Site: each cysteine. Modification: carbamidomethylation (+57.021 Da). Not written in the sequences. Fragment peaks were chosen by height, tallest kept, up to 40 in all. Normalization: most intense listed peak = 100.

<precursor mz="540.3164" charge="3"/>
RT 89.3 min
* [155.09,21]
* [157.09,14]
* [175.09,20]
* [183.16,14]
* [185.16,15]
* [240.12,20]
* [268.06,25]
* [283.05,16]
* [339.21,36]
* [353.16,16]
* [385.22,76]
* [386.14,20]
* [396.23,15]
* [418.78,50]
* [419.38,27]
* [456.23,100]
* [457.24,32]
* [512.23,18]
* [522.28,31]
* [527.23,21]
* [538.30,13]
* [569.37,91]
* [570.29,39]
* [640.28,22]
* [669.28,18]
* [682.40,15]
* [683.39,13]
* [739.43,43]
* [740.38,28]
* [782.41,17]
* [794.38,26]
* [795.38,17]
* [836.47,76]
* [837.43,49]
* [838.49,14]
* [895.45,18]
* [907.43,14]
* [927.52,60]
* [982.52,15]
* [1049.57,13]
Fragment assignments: 175.09: y1, 385.22: y3, 456.23: y4, 569.37: y5, 682.40: y6, 739.43: y7, 836.47: y8, 418.78: y8++, 240.12: b3, 353.16: b4, 538.30: b6, 669.28: b7, 782.41: b8, 1049.57: b11, 157.09: y1-H2O, 386.14: y3 M+1, 457.24: y4 M+1, 570.29: y5 M+1, 837.43: y8 M+1
Peptide matches:
  AAPLQGMLPGLLAPLR with an M+1 precursor, probability 0.70
  AAPLQ[+0.9840]GMLPGLLAPLR, probability 0.10
Precursor neutral mass: 1617.927 Da (M+1 peak)

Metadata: Sample organism: Homo sapiens. Conditions of this sample: material: skeletal muscle biopsy; clinical group: healthy (no neuromuscular disorder); extract: whole tissue protein lysate, tryptic digest. Proteolysis: trypsin. Which instrument and fragmentation? Orbitrap Fusion Lumos and HCD. Fragment masses are of low resolution, good to about 0.5 m/z.